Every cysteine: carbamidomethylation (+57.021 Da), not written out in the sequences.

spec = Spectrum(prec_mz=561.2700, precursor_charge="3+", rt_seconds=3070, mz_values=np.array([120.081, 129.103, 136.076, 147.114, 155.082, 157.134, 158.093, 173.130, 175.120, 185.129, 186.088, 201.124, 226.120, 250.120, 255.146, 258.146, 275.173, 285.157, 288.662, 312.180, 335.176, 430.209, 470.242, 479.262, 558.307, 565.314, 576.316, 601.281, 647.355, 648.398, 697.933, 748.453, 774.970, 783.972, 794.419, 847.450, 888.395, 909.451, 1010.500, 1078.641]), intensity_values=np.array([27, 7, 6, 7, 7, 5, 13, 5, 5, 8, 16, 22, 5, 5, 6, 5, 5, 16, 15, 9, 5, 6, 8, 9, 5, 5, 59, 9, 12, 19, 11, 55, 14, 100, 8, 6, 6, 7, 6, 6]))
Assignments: y(1) 147.114, y(2) 275.173, y(4) 479.262, y(5) 576.316, y(5)++ 288.662, y(6) 647.355, y(7) 794.419, y(8) 909.451, y(9) 1010.500, b(2) 186.088, b(3) 285.157, b(5) 470.242, b(6) 601.281, b(9) 888.395, y(1)-H2O 129.103, y(2)-NH3 258.146, a(2) 158.093, int(PG) 155.082, int(APG) 226.120, int(PGFQ) 430.209, imm F 120.081
Candidates:
1) NAVGQMATDFAPGFQK (very likely, 90%)
Mods: none | Calculated monoisotopic mass: 1680.7930 Da | Share of listed intensity explained: 46% | Backbone bonds with an ion: 12 of 15 | Organism: Homo sapiens | Measured neutral mass: 1680.788 Da

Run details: The biological material was derived from Homo sapiens. Frag. method: HCD.